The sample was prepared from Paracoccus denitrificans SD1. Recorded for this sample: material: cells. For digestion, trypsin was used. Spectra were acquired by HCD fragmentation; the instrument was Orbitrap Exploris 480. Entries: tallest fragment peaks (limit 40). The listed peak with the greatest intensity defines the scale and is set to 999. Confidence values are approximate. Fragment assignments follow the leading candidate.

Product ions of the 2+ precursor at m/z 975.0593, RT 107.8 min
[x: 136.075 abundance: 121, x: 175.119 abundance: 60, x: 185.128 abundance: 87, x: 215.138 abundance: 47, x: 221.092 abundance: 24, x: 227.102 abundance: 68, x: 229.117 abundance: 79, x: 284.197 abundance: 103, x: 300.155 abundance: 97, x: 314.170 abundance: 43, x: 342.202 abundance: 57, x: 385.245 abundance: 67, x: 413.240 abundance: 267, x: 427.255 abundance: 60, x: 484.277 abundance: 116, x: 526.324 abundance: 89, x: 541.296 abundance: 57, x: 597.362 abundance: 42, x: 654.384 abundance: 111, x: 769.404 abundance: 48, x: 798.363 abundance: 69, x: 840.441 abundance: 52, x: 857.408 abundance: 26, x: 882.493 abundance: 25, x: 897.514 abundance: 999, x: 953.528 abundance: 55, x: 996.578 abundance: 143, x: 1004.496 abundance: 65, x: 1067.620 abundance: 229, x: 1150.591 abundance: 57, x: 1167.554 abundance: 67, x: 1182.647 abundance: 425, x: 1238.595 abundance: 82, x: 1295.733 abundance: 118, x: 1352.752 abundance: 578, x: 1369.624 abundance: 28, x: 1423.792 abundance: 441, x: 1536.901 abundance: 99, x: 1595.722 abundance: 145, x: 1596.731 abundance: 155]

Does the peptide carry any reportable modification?
None.

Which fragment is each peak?
175.119 y1; 185.128 b2; 229.117 int(VE); 284.197 b3; 300.155 int(AVE); 314.170 int(EIA); 342.202 int(VEI); 385.245 a4; 413.240 b4; 526.324 b5; 597.362 b6; 654.384 b7; 882.493 b9; 897.514 y9; 953.528 b10; 996.578 y10; 1067.620 y11; 1182.647 y12; 1295.733 y13; 1352.752 y14; 1423.792 y15

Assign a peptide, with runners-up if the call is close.
LAVEIAGLDAVPGIAEALAR, probability 99%

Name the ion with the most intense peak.
m/z: 897.514 | Ion: y9 | Description: the last 9 residues (PGIAEALAR), charge 1+

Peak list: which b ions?
b2, b3, b4, b5, b6, b7, b9 and b10.

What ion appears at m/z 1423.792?
Peak m/z 1423.792 -> y15: the last 15 residues (AGLDAVPGIAEALAR), charge 1+.